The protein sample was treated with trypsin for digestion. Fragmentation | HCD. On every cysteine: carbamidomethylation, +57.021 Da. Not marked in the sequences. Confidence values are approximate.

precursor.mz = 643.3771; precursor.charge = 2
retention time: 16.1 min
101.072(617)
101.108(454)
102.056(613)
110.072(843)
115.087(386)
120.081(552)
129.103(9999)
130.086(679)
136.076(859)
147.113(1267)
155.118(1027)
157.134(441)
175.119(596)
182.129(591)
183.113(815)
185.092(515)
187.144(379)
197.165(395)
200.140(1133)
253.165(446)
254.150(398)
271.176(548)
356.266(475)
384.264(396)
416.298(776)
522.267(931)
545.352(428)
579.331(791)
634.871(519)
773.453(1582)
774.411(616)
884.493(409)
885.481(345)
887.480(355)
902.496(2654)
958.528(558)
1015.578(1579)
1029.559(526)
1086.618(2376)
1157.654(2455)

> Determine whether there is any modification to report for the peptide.
No modifications to list.

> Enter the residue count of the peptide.
Peptide length = 11 residues.

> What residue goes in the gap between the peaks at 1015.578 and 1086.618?
Observed 71.040, residue mass 71.037, matched to alanine (A).

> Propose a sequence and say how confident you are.
KAALEEVERLK, 99%

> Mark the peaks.
101.11 is a1 | 102.06 is imm(E) | 129.10 is y1-H2O | 130.09 is y1-NH3 | 147.11 is y1 | 182.13 is b2-H2O | 183.11 is b2-NH3 | 200.14 is b2 | 253.17 is b3-H2O | 254.15 is b3-NH3 | 271.18 is b3 | 356.27 is a4 | 384.26 is b4 | 416.30 is y3 | 579.33 is y10 2+ | 634.87 is p-NH3 2+ | 773.45 is y6 | 884.49 is y7-H2O | 902.50 is y7 | 1015.58 is y8 | 1086.62 is y9 | 1157.65 is y10